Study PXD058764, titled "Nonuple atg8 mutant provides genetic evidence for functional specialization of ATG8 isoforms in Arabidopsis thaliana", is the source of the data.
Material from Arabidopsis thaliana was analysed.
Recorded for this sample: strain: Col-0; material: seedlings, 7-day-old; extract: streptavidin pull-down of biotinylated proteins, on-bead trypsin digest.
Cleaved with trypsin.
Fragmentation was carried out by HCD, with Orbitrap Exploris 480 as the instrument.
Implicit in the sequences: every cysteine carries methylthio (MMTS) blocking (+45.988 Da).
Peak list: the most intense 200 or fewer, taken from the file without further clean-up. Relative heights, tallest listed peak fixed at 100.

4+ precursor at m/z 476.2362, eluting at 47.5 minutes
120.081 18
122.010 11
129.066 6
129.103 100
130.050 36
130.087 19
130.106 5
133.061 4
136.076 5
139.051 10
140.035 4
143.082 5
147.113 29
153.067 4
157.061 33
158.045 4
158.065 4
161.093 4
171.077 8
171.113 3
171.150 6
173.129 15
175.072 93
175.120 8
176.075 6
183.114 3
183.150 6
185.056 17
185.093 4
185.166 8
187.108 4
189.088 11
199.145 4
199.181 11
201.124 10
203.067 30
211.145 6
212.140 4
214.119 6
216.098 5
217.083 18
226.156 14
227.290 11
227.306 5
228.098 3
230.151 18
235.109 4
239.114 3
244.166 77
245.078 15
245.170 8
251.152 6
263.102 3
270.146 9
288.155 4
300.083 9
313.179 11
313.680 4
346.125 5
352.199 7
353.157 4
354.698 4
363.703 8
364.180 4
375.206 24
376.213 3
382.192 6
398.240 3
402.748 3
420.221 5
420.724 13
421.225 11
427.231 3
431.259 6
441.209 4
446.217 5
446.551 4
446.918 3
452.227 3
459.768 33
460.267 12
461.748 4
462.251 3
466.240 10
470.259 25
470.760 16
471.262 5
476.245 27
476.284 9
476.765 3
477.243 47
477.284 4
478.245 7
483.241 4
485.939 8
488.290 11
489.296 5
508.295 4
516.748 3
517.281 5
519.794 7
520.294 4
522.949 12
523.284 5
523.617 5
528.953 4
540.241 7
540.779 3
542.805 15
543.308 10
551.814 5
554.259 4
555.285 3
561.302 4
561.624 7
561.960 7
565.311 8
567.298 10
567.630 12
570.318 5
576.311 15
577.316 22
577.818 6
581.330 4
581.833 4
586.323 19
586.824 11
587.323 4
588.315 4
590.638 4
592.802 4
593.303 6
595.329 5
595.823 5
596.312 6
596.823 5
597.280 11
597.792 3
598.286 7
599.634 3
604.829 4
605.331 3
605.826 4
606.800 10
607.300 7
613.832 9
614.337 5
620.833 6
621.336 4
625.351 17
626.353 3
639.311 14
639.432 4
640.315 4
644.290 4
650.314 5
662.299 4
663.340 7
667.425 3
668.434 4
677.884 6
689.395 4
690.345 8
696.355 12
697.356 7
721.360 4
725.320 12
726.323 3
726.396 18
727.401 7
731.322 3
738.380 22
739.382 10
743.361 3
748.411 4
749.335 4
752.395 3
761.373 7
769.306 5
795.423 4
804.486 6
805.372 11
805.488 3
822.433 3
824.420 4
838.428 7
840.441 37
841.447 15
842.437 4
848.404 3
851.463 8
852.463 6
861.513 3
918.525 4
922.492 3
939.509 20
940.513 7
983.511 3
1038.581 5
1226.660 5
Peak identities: 129.103 [y1-H2O+] | 130.087 [y1-NH3+] | 130.106 [y1-H2O+ M+1] | 147.113 [y1+] | 175.072 [a2+] | 176.075 [a2+ M+1] | 185.056 [b2-H2O+] | 203.067 [b2+] | 226.156 [y2-H2O+] | 244.166 [y2+] | 245.170 [y2+ M+1] | 270.146 [int. STV-H2O] | 288.155 [int. STV] | 300.083 [b3-H2O+] | 313.179 [y5++] | 313.680 [y5++ M+1] | 346.125 [int. DET] | 352.199 [int. THL] | 353.157 [int. NTH] | 354.698 [y6-H2O++] | 363.703 [y6++] | 375.206 [y3+] | 376.213 [y3+ M+1] | 382.192 [int. HLM] | 420.724 [y7++] | 421.225 [y7++ M+1] | 452.227 [int. VNTH] | 461.748 [y8-NH3++] | 462.251 [y8-NH3++ M+1] | 466.240 [int. NTHL] | 470.259 [y8++] | 470.760 [y8++ M+1] | 471.262 [y8++ M+2] | 483.241 [int. THLM] | 485.939 [y13+++] | 488.290 [y4+] | 489.296 [y4+ M+1] | 519.794 [y9++] | 520.294 [y9++ M+1] | 528.953 [y14+++] | 567.298 [y15+++] | 567.630 [y15+++ M+1] | 570.318 [y10++] | 596.312 [y16+++] | 604.829 [y11-H2O++] | 605.331 [y11-H2O++ M+1] | 613.832 [y11++] | 614.337 [y11++ M+1] | 625.351 [y5+] | 626.353 [y5+ M+1] | 677.884 [y12++] | 726.396 [y6+] | 727.401 [y6+ M+1] | 822.433 [y7-H2O+] | 840.441 [y7+] | 841.447 [y7+ M+1] | 922.492 [y8-NH3+] | 939.509 [y8+] | 940.513 [y8+ M+1] | 1038.581 [y9+] | 1226.660 [y11+]
Proposed peptide: DSDETKSTVVNTHLMPK - 99%
Modifications: none | Chemical formula: C79H132N22O30S | Calculated mass: 1900.9200 Da | Bond coverage: 16 of 16 | Neutral mass: 1900.916 Da | Residues whose order the peaks leave open: none